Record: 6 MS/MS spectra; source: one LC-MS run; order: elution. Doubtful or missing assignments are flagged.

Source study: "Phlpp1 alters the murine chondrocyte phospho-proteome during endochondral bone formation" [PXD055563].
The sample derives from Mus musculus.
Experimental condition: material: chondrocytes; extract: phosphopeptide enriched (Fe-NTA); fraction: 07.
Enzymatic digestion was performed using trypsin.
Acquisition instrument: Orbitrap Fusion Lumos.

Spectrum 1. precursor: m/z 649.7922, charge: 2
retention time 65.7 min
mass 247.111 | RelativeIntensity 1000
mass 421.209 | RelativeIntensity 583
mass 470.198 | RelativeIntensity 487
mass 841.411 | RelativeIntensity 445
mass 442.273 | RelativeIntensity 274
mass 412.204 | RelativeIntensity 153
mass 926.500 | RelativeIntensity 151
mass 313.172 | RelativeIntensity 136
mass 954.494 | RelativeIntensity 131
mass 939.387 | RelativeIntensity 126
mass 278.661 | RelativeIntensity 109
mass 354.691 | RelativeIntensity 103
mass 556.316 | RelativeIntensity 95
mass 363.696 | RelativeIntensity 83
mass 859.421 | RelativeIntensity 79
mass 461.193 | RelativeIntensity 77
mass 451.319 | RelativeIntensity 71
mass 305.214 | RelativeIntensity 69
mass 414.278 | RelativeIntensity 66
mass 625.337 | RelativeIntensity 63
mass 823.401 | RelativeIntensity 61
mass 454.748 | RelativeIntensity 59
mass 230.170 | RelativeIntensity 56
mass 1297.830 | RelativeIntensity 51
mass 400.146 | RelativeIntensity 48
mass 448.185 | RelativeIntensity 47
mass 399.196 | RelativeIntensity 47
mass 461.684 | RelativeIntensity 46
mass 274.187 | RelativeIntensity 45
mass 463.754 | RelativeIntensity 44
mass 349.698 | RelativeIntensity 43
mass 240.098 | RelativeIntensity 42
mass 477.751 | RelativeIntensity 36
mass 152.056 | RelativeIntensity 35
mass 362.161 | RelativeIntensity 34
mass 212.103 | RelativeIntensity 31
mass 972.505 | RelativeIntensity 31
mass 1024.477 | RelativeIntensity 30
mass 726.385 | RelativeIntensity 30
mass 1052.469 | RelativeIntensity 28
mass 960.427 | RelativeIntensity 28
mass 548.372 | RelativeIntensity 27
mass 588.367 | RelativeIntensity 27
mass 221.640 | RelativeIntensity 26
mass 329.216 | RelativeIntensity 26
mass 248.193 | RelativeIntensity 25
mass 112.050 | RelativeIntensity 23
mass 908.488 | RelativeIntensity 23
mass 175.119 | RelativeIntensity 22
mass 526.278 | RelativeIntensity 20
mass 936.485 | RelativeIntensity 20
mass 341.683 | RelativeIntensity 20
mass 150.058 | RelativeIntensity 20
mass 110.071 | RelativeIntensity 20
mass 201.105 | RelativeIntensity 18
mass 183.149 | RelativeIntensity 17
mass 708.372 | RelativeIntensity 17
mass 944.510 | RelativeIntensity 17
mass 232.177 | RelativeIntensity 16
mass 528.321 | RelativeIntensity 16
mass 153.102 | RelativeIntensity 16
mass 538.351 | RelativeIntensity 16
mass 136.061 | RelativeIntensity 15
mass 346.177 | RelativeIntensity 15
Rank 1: [TMTpro]-HNS[Phospho]TDLPM - 99%
PTMs: a TMTpro tag on the N-terminus and phosphorylation on S3
Chemical formula: C45[13C]7H85N12[15N]2O20PS
Precursor error: +0.0 ppm
Share of listed intensity explained: 66%
Neutral mass: 1297.570 Da
Labelled peaks: 150.058 y1 | 247.111 y2 | 442.273 b1 | 556.316 b2 | 939.387 b5 | 470.198 b5++ | 1052.469 b6 | 625.337 b3-H3PO4 | 726.385 b4-H3PO4 | 363.696 b4-H3PO4++ | 841.411 b5-H3PO4 | 421.209 b5-H3PO4++ | 461.193 b5-H2O++ | 461.684 b5-NH3++ | 954.494 b6-H3PO4 | 477.751 b6-H3PO4++ | 526.278 b7-H3PO4++ | 414.278 a1 | 528.321 a2 | 1024.477 a6 | 110.071 Imm-H | 305.214 intact tag

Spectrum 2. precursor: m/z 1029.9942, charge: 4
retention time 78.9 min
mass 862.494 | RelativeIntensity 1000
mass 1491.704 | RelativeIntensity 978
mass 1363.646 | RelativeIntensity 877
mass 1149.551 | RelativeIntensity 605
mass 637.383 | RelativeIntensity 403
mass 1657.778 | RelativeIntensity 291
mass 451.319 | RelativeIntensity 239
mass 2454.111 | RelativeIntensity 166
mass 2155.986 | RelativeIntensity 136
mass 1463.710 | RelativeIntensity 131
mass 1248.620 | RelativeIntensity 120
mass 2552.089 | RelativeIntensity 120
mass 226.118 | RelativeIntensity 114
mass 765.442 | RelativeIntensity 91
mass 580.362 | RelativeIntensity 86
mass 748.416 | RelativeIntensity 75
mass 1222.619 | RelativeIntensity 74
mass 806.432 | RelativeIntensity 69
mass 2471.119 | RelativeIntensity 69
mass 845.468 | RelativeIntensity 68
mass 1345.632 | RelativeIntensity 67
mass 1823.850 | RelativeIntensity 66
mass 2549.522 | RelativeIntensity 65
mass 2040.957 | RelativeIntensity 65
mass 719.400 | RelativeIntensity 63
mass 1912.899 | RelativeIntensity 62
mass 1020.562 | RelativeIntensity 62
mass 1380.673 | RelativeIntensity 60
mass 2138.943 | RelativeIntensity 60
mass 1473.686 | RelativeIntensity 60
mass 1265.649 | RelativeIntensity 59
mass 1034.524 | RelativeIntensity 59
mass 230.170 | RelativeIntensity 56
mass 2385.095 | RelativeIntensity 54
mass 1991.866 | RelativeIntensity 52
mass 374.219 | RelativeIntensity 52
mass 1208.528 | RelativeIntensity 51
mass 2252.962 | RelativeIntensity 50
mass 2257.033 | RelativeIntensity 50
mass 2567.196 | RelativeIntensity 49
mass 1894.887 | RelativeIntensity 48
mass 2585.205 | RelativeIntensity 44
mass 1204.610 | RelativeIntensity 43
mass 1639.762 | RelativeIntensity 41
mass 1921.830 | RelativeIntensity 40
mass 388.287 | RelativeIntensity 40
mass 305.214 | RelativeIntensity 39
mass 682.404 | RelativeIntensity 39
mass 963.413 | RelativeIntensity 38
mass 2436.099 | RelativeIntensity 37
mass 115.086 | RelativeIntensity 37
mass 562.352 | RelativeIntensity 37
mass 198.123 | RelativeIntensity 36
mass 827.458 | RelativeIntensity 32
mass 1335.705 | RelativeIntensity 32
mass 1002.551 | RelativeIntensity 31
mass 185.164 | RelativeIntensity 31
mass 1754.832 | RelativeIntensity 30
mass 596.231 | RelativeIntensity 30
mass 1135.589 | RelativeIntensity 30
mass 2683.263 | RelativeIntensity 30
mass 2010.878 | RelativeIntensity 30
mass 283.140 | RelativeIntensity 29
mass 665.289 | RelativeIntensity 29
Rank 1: [TMTpro]-REESPMDVDQPS[Phospho]PSAQDTQSIVISDGTPQGEK[TMTpro] - 95%
PTMs: a TMTpro tag on the N-terminus, phosphorylation on S12 and a TMTpro tag on K32
Chemical formula: C156[13C]14H277N42[15N]4O67PS
Precursor error: -0.4 ppm
Share of listed intensity explained: 85%
Neutral mass: 4115.948 Da
Labelled peaks: 451.319 y1 | 580.362 y2 | 637.383 y3 | 765.442 y4 | 862.494 y5 | 1020.562 y7 | 1135.589 y8 | 1222.619 y9 | 1335.705 y10 | 719.400 b3 | 806.432 b4 | 1034.524 b6 | 1149.551 b7 | 1248.620 b8 | 1363.646 b9 | 1491.704 b10 | 2010.878 b15 | 2138.943 b16 | 562.352 y2-H2O | 748.416 y4-NH3 | 374.219 y4-H2O++ | 845.468 y5-NH3 | 1002.551 y7-H2O | 1204.610 y9-H2O | 1345.632 b9-H2O | 1473.686 b10-H2O | 1657.778 b12-H3PO4 | 1754.832 b13-H3PO4 | 1921.830 b14-H2O | 1912.899 b15-H3PO4 | 2040.957 b16-H3PO4 | 2155.986 b17-H3PO4 | 2257.033 b18-H3PO4 | 2385.095 b19-H3PO4 | 2552.089 b20-H2O | 2585.205 b21-H3PO4 | 1463.710 a10 | 198.123 int(QP-CO) | 226.118 int(QP) | 283.140 int(PQG) | 305.214 intact tag

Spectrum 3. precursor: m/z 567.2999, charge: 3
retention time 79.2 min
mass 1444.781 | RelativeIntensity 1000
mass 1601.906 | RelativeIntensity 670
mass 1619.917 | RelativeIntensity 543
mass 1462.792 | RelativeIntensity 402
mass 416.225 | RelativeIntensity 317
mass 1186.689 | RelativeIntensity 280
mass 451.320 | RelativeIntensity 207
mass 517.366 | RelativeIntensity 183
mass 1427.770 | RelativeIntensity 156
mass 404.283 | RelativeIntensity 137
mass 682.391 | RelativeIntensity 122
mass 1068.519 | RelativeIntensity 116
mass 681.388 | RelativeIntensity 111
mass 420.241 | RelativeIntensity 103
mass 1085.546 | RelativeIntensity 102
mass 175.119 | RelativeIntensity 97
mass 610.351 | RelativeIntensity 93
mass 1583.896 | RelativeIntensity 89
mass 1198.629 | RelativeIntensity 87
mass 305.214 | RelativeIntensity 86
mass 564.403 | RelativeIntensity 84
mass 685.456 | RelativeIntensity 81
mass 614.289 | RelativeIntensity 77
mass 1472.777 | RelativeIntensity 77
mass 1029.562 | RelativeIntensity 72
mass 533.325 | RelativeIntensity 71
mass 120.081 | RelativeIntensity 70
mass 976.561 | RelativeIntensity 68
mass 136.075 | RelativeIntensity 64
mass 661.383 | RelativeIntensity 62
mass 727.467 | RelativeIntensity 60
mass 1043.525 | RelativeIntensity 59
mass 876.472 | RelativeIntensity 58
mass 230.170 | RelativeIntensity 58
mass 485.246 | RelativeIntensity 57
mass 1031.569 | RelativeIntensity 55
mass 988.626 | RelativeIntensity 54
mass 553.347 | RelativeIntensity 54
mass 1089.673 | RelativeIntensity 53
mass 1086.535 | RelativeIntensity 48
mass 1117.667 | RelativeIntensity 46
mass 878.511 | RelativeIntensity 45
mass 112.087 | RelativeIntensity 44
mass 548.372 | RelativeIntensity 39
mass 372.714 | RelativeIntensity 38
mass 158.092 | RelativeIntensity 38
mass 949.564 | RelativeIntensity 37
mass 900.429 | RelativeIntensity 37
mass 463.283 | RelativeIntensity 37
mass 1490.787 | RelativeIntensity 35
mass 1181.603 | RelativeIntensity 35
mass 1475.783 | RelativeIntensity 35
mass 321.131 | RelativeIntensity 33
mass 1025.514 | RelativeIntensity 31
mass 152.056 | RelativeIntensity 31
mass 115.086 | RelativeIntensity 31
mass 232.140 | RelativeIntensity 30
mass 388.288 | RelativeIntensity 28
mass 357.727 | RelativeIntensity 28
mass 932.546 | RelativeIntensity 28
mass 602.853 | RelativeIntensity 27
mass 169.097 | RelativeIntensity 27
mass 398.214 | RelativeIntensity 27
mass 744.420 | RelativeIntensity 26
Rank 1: [TMTpro]-VLPAFRES[Phospho]PSGR - 98%
PTMs: a TMTpro tag on the N-terminus and phosphorylation on S8
Chemical formula: C66[13C]7H120N19[15N]2O23P
Precursor error: -0.0 ppm
Share of listed intensity explained: 27%
Neutral mass: 1698.878 Da
Labelled peaks: 175.119 y1 | 232.140 y2 | 416.225 y4 | 404.283 b1 | 517.366 b2 | 685.456 b4 | 988.626 b6 | 1117.667 b7 | 158.092 y1-NH3 | 398.214 y4-H2O | 485.246 y5-H3PO4 | 614.289 y6-H3PO4 | 1085.546 y10-H3PO4 | 1198.629 y11-H3PO4 | 1186.689 b8-H3PO4 | 1089.673 a7 | 112.087 Imm-R-NH3 | 120.081 Imm-F | 305.214 intact tag

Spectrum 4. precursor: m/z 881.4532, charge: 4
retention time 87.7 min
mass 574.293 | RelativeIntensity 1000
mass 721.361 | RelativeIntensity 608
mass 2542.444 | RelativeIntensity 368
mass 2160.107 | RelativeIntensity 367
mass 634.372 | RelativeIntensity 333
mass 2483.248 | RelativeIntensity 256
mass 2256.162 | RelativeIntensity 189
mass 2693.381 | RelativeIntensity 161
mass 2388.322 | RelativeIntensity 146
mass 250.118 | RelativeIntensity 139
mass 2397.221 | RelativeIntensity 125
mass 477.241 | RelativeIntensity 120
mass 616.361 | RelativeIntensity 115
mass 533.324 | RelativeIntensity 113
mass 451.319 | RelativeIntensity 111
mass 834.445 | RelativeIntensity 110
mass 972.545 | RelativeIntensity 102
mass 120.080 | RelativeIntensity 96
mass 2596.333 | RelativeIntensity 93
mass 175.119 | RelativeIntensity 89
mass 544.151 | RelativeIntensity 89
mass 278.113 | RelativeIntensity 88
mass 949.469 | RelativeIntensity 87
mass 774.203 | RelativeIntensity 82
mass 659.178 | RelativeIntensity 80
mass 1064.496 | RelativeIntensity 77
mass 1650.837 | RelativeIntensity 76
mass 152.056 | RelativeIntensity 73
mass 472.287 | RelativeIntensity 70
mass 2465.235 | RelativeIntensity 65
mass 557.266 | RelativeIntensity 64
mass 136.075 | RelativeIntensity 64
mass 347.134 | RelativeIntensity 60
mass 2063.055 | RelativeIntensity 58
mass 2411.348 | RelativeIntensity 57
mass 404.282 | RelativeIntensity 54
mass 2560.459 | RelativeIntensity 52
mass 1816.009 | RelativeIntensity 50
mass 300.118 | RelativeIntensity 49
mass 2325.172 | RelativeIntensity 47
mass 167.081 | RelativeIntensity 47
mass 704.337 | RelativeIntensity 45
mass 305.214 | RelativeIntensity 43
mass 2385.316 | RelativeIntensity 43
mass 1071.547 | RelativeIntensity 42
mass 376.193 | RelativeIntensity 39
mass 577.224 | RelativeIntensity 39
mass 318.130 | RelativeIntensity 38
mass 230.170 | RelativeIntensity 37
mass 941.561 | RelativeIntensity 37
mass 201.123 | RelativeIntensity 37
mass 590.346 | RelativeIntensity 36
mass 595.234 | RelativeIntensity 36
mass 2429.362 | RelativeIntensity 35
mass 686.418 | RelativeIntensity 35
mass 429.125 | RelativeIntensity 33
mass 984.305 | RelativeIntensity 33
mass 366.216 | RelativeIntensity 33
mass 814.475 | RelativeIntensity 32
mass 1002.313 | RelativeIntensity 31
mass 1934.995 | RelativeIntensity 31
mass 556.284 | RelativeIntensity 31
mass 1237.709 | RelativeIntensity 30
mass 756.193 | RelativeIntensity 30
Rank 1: [TMTpro]-VETPPLSAS[Phospho]PPQQRPPGPGTGDSAQTLPSLR - 70% / [TMTpro]-VETPPLS[Phospho]ASPPQQRPPGPGTGDSAQTLPSLR - 20%
The site of the modification is ambiguous.
Neutral mass: 3521.784 Da
Labelled peaks for the first candidate: 175.119 y1 | 472.287 y4 | 686.418 y6 | 814.475 y7 | 972.545 y9 | 1650.837 y17 | 1934.995 y19 | 2063.055 y20 | 2160.107 y21 | 404.282 b1 | 533.324 b2 | 634.372 b3 | 941.561 b6 | 1071.547 y21-H2O++ | 2397.221 y24-H3PO4 | 616.361 b3-H2O | 305.214 intact tag

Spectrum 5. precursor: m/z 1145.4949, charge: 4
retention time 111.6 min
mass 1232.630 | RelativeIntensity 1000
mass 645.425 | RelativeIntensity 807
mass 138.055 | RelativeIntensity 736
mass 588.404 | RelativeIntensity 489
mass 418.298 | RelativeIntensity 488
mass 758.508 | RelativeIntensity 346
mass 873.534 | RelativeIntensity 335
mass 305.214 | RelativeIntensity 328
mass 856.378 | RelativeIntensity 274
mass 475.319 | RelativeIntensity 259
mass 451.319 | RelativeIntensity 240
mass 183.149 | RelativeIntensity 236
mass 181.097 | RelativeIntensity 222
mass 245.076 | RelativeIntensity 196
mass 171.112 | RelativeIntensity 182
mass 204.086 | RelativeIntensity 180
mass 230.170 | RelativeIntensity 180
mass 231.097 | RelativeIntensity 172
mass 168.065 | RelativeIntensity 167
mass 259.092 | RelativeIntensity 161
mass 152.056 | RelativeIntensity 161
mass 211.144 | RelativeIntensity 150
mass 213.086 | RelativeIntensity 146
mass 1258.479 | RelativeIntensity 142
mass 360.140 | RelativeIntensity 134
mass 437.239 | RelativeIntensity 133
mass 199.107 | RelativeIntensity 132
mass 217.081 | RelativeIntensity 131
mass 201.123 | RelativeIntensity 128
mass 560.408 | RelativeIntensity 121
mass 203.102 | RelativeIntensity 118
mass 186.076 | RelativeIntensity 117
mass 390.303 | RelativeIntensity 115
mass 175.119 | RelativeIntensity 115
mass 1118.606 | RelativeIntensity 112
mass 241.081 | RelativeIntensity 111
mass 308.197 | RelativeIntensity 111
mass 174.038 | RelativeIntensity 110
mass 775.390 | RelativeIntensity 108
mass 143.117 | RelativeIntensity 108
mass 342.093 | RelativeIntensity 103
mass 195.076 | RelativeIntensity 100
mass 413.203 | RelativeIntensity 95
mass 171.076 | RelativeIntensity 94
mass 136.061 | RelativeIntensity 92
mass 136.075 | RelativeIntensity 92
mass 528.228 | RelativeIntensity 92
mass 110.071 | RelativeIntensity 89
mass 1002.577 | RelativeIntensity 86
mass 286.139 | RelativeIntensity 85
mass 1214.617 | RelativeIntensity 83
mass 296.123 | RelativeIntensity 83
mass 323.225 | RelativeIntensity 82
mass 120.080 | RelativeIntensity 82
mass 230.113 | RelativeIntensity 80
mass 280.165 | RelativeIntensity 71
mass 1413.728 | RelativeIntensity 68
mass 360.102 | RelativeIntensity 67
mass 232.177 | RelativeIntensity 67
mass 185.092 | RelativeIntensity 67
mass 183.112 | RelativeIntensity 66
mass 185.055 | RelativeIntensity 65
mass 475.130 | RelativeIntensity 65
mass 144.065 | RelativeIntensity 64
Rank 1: [TMTpro]-LGLGIDEDDPTVDDTSAAVTEEM[Oxidation]PPLEGDDDTS[Phospho]RMEEVD - 35% / [TMTpro]-LGLGIDEDDPTVDDTSAAVTEEM[Oxidation]PPLEGDDDT[Phospho]SRMEEVD - 15%
The site of the modification is ambiguous.
Neutral mass: 4577.950 Da
Labelled peaks for the first candidate: 418.298 b1 | 475.319 b2 | 588.404 b3 | 645.425 b4 | 758.508 b5 | 873.534 b6 | 1002.577 b7 | 1232.630 b9 | 1214.617 b9-H2O | 390.303 a1 | 560.408 a3 | 230.113 int(SAA) | 286.139 int(GID) | 308.197 int(PPL) | 342.093 int(DED-H2O) | 360.102 int(DED) | 360.140 int(TEE) | 413.203 int(DPTV) | 437.239 int(PPLE) | 475.130 int(DEDD) | 528.228 int(PTVDD) | 305.214 intact tag

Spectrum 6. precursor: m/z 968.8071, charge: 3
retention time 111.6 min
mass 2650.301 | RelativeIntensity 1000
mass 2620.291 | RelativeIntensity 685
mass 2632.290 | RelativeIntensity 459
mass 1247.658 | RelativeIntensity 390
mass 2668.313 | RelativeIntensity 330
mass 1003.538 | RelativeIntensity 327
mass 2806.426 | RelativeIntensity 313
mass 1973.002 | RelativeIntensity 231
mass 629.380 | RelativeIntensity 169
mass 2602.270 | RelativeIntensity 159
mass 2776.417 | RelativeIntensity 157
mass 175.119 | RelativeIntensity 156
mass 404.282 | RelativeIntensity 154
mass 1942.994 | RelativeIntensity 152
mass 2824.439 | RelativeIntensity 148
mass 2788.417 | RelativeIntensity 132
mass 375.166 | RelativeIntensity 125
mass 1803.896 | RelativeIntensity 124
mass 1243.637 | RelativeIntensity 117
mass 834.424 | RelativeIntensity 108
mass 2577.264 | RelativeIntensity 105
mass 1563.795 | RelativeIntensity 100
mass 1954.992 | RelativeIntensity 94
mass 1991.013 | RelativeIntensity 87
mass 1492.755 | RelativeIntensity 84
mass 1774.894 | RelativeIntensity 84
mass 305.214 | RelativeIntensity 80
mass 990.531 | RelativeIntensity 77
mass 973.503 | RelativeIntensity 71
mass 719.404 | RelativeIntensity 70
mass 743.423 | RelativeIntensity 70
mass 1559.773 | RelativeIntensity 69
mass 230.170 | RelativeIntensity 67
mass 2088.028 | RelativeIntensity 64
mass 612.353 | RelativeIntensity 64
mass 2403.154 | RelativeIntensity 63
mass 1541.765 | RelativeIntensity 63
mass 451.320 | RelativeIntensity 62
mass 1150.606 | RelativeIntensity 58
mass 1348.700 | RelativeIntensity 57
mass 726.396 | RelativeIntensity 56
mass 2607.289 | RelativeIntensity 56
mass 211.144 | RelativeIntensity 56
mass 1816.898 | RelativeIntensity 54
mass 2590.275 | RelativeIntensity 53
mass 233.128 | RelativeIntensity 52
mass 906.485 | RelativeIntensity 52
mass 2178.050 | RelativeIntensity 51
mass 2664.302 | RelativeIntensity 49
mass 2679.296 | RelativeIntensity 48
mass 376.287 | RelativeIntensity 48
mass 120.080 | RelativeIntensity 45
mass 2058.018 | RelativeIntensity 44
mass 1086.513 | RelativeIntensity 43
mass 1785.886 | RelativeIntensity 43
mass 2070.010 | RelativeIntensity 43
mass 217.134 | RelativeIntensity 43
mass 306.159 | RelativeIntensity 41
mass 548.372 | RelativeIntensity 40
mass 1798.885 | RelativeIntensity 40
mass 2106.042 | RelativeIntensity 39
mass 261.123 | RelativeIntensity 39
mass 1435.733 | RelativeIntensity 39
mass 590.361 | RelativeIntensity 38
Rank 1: [TMTpro]-VWEDRPSS[Phospho]AGSTPFPYNPLIMR - 55% / [TMTpro]-VWEDRPS[Phospho]SAGSTPFPYNPLIMR - 40%
The site of the modification is ambiguous.
Neutral mass: 2903.399 Da
Labelled peaks for the first candidate: 175.119 y1 | 306.159 y2 | 629.380 y5 | 743.423 y6 | 906.485 y7 | 1003.538 y8 | 1150.606 y9 | 1247.658 y10 | 1348.700 y11 | 1435.733 y12 | 1492.755 y13 | 1563.795 y14 | 404.282 b1 | 590.361 b2 | 719.404 b3 | 834.424 b4 | 990.531 b5 | 612.353 y5-NH3 | 726.396 y6-NH3 | 1816.898 y17-H3PO4 | 1973.002 y18-H3PO4 | 2088.028 y19-H3PO4 | 2403.154 y21-H3PO4 | 973.503 b5-NH3 | 1243.637 b8-H3PO4 | 1559.773 b12-H3PO4 | 1803.896 b14-H3PO4 | 2178.050 b17-H3PO4 | 376.287 a1 | 211.144 int(PL) | 233.128 int(PY-CO) | 261.123 int(PY) | 375.166 int(PYN) | 120.080 Imm-F | 305.214 intact tag